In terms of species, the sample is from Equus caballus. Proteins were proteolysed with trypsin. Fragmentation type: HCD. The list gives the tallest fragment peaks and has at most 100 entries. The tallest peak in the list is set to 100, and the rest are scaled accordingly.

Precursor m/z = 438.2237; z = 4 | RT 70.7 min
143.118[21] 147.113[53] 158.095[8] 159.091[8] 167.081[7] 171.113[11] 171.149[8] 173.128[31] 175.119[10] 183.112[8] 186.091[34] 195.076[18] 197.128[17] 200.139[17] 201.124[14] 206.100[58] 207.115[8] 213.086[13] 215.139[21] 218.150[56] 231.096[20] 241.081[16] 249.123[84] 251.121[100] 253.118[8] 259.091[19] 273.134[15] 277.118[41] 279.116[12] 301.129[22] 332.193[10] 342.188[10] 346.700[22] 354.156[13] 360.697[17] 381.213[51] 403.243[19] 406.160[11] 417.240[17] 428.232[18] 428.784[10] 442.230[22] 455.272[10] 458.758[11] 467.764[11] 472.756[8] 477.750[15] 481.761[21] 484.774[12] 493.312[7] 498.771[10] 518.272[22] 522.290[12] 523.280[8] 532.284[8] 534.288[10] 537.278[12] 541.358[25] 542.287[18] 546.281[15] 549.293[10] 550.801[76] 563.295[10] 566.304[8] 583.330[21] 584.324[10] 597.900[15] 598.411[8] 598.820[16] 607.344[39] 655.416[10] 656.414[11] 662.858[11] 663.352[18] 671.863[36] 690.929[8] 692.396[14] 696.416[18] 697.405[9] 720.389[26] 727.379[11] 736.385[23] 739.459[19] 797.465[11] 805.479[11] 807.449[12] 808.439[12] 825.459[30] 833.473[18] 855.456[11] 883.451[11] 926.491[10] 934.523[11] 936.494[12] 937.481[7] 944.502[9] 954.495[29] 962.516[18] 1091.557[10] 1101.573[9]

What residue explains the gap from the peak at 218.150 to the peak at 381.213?
The gap is 163.063, which matches tyrosine (Y), residue mass 163.063.

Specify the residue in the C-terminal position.
Residue: lysine (K).

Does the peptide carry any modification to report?
Nope.

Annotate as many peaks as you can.
ion	m/z
y1	147.113
y2-H2O	200.139
y2-NH3	201.124
y2	218.150
a2	251.121
b2	279.116
internal GQR	342.188
y3	381.213
internal FEE	406.160
internal LGQR	455.272
y4	518.272
y8++	522.290
y9-NH3++	542.287
y9++	550.801
y10++	607.344
y11-H2O++	662.858
y11-NH3++	663.352
y11++	671.863
y12-H2O++	727.379
y12++	736.385

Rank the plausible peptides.
  MFEELGQRLQHYAK - 0.99

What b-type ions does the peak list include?
b2.